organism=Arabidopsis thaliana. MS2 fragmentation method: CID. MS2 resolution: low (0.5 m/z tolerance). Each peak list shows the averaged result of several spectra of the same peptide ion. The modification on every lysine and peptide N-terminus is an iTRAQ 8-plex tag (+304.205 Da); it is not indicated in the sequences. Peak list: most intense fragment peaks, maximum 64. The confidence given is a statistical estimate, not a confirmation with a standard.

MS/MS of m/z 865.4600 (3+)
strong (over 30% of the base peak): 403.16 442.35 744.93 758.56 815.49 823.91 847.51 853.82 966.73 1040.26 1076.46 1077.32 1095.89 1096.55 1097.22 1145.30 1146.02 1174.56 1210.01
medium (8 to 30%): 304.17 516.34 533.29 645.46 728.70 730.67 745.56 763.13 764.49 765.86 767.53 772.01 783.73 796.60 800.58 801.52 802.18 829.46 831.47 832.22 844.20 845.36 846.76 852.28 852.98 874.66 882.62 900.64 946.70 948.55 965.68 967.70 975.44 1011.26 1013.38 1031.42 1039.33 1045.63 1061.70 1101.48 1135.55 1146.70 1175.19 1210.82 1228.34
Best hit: LDPAVYGDPTSLITW(+15.99)EIVER [very strong, 99%]
PTMs: oxidation on W15; Monoisotopic mass: 2593.3582 Da; Intensity explained: 42%; Bond coverage: 11 of 19; Protein: Lipoxygenase 2, chloroplastic (LOX2, P38418); Protein positions: 425-444; Taxon: Arabidopsis thaliana; Residues the ladder does not order: L1-D2, P3-V5, Y6-D8, P9-S11, E19-R20
Annotation: 304.17: y2+, 403.16: y3+, 516.34: y4+, 533.29: b2+, 645.46: y5+, 730.67: y12++, 758.56: b12-H2O++, 767.53: b12++, 800.58: b5+, 823.91: b13++, 829.46: y6-H2O+, 847.51: y6+, 874.66: b14++, 948.55: y7+, 966.73: b15-H2O++, 975.44: b15++, 1040.26: b16++, 1061.70: y8+, 1096.55: b17++, 1135.55: b8+, 1146.02: b18++, 1174.56: y9+